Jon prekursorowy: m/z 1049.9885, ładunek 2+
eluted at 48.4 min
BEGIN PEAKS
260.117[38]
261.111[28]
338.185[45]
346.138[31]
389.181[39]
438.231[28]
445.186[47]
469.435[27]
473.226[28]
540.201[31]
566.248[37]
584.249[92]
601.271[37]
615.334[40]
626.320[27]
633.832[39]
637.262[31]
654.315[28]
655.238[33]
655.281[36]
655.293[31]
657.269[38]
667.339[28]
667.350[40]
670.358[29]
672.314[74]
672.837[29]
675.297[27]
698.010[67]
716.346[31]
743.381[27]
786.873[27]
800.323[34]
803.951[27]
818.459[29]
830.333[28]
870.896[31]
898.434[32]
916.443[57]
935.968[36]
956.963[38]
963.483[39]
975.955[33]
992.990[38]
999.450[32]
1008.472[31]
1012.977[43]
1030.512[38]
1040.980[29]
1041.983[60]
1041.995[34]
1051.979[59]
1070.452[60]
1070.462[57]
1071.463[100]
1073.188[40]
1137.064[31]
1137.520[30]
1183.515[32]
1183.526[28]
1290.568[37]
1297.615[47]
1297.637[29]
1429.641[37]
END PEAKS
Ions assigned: 338.185 = y(2), 667.339 = y(5), 1070.462 = y(8), 1183.526 = y(9), 870.896 = y(14)++, 473.226 = b(5), 601.271 = b(6), 672.314 = b(7), 916.443 = b(9), 975.955 = y(17)-NH3++, 584.249 = b(6)-NH3, 654.315 = b(7)-H2O, 655.281 = b(7)-NH3, 898.434 = b(9)-H2O, 1040.980 = p-H2O++, 445.186 = int. NQAM
Proposed peptide: MGAVNQAMLIDC(cam)QSLEYR
Posterior probability: 0.90
Modifications: carbamidomethylation on C12; Calculated mass: 2097.9646 Da; Error: -1.0 ppm; Share of listed intensity explained: 28%; Taxon: Candidatus Lokiarchaeum

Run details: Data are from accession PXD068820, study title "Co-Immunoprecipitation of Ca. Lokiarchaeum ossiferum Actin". Material from Candidatus Lokiarchaeum ossiferum was analysed. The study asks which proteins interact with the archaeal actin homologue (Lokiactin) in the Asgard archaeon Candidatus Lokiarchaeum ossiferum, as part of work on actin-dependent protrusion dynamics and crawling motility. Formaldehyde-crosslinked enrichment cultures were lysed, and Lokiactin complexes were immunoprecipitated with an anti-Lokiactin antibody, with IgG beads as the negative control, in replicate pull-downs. The sample: material: formaldehyde-crosslinked cell lysate; treatment: anti-Lokiactin antibody pull-down; extract: immunoprecipitation, on-bead digest. Digestion: trypsin. Note that the instrument was timsTOF HT.